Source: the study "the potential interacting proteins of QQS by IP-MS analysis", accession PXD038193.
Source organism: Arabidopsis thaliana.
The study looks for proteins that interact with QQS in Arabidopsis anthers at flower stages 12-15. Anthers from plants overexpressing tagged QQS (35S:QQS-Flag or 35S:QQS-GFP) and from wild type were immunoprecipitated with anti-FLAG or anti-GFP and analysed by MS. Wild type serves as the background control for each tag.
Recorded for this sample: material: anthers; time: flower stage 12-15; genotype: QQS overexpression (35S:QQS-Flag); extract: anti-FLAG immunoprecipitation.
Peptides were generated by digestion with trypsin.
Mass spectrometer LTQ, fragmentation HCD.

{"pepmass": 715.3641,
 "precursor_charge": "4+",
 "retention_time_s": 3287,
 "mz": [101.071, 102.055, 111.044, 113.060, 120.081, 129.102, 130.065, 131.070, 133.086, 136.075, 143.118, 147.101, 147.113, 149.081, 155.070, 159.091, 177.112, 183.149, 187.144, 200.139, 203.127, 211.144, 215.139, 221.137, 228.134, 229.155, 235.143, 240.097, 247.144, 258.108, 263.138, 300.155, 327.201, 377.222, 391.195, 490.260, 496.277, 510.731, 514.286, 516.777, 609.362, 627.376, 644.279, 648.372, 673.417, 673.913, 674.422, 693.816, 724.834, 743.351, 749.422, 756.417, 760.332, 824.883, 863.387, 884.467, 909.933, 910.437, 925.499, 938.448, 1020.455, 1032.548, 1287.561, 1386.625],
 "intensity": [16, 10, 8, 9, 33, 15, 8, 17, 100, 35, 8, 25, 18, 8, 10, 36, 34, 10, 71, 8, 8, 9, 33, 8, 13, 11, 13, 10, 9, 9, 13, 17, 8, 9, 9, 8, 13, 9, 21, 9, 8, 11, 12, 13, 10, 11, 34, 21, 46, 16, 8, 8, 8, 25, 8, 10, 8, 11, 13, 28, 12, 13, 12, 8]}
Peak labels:
  147.113 y1
  377.222 y3
  863.387 y8
  1287.561 y12
  644.279 y12 2+
  1386.625 y13
  693.816 y13 2+
  743.351 y14 2+
  824.883 y15 2+
  909.933 y17 2+
  938.448 y18 2+
  215.139 b2
  514.286 b5
  627.376 b6
  756.417 b7
  884.467 b8
  129.102 y1-H2O
  229.155 y2-NH3
  496.277 b5-H2O
  609.362 b6-H2O
  187.144 a2
  228.134 internal GGI
  300.155 internal LDA
  327.201 internal VGGI
  391.195 internal GGIY
  101.071 immonium Q
  102.055 immonium E
  136.075 immonium Y
  910.437 y17 2+ M+1
Interpretation: TILDAIEQVGGIYVVTADHGNAEDMVK
Match confidence: 0.99
Lower-ranked matches: none close
Modifications: none
Monoisotopic mass: 2857.4168 Da
Share of listed intensity explained: 45%
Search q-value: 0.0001
Residues whose order the peaks leave open: T1-I2, L3-A5, G11-I12, T16-H19, G20-D24, M25-V26